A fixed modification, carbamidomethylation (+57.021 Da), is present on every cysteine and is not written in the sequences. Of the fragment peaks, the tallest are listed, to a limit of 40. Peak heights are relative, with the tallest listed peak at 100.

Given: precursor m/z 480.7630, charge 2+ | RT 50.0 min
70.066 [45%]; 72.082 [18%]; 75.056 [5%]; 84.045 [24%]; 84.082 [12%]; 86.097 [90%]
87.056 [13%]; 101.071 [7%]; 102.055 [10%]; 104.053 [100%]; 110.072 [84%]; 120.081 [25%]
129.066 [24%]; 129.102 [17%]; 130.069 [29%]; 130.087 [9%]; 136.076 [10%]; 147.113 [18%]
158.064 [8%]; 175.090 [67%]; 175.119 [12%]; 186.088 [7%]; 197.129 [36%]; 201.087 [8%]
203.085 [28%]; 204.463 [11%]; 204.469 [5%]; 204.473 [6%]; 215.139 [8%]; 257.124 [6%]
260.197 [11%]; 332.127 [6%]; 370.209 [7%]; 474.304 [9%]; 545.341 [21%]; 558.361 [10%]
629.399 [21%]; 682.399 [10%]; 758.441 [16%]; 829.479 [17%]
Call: MAEAANILK
How sure: confident
Modifications: none | Theoretical neutral mass: 959.5110 Da | Mass error: +0.5 ppm | Share of listed intensity explained: 57% | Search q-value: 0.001 | Residues the ladder does not order: A5-I7
Explained peaks:
ion	m/z
y1 +K	147.11
y2 +L	260.20
y5 +ANI	558.36
y6 +A	629.40
y7 +E	758.44
y8 +A	829.48
b2 +MA	203.09
b3 +E	332.13
y1-H2O	129.10
y1-NH3	130.09
a2	175.09
internal AN	186.09
internal AE	201.09
internal AAN	257.12
internal AANI	370.21
Imm-E-H2O	84.05
Imm-K-NH3	84.08
Imm-L/I	86.10
Imm-N	87.06
Imm-E	102.06
Imm-M	104.05

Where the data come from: Digested with trypsin. For these measurements the instrument was Q Exactive.